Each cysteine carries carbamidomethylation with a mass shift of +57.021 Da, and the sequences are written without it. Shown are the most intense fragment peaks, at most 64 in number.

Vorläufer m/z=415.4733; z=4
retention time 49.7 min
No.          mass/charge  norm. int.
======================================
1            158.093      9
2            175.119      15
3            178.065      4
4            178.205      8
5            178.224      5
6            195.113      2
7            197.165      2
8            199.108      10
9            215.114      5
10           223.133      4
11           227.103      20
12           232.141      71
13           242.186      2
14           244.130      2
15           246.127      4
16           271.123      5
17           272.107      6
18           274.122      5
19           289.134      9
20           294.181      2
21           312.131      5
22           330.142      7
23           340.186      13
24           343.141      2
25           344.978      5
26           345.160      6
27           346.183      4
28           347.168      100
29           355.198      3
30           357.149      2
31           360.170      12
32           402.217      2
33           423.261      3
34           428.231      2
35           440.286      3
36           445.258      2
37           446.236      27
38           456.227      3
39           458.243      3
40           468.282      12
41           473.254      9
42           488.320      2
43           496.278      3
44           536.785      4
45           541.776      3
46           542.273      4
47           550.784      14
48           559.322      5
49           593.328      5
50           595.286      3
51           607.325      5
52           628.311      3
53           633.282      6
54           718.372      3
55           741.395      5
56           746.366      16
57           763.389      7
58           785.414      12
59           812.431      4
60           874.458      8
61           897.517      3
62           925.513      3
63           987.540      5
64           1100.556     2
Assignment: CKALCLKPELVN[Deamidated]GR
ID confidence: toss-up, 50%
Runners-up: CKALCLKPEIVN[Deamidated]GR, toss-up, 50%
What each peak is (top candidate): 175.119 [y1] | 232.141 [y2] | 347.168 [y3] | 446.236 [y4] | 559.322 [y5] | 785.414 [y7] | 289.134 [b2] | 360.170 [b3] | 473.254 [b4] | 633.282 [b5] | 746.366 [b6] | 874.458 [b7] | 1100.556 [b9] | 550.784 [b9^2+] | 607.325 [b10^2+] | 158.093 [y1-17] | 215.114 [y2-17] | 330.142 [y3-17] | 271.123 [b2-18] | 272.107 [b2-17] | 343.141 [b3-17] | 456.227 [b4-17] | 541.776 [b9-18^2+] | 542.273 [b9-17^2+] | 445.258 [a4] | 718.372 [a6] | 199.108 [internal-PE-28] | 227.103 [internal-PE] | 242.186 [internal-LK] | 246.127 [internal-LC-28] | 274.122 [internal-LC] | 340.186 [internal-PEL] | 345.160 [internal-ALC] | 355.198 [internal-KPE] | 402.217 [internal-CLK] | 458.243 [internal-ALCL] | 468.282 [internal-LKPE]

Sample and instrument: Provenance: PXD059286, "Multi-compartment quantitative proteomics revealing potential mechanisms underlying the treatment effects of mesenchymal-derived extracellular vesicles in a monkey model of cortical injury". The sample was sourced from Macaca mulatta. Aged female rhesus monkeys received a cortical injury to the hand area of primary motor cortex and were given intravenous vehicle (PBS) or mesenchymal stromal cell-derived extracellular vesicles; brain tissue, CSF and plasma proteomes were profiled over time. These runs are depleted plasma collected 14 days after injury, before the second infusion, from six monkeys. The digest was prepared with trypsin. The peptide ions were fragmented by HCD; the mass spectrometer was Orbitrap Fusion Lumos.